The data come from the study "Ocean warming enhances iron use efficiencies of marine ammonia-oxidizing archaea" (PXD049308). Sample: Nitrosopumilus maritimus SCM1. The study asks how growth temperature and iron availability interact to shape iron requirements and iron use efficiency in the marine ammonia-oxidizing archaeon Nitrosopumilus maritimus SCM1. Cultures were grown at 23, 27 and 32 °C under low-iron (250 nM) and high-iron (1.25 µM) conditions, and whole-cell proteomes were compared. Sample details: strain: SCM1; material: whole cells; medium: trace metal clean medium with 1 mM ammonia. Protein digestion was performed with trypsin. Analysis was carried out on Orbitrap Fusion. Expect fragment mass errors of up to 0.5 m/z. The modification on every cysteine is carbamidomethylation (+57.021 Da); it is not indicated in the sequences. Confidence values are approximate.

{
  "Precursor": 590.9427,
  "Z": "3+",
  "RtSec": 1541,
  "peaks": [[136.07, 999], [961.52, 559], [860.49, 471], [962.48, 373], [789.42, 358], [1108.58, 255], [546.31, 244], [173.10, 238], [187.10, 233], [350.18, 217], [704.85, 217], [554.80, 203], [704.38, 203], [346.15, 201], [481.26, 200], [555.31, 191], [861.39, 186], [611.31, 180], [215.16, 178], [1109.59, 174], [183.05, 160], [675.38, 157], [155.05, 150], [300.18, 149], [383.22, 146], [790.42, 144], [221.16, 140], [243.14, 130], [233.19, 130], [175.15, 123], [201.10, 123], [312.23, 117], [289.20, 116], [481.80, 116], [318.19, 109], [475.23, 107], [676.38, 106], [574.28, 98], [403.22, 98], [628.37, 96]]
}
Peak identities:
ion	m/z
y1	175.15
y2	312.23
y3	383.22
y4	546.31
y5	675.38
y6	789.42
y7	860.49
y8	961.52
y8 2+	481.26
y9	1108.58
y9 2+	554.80
y10 2+	611.31
y12 2+	704.38
b2	201.10
b3-H2O	346.15
b4-H2O	403.22
a2	173.10
immonium Y	136.07
y6 M+1	790.42
y7 M+1	861.39
y8 M+1	962.48
y9 M+1	1109.59
Call: EAYGELFTANEYAHR
Conf.: firm
Mods: none
Chemical formula: C79H111N21O26
Error: +3.0 ppm
Intensity explained: 69%
Taxon: Nitrosopumilus maritimus
Precursor neutral mass: 1769.806 Da
Order taken from the database: E1-A2, G4-E5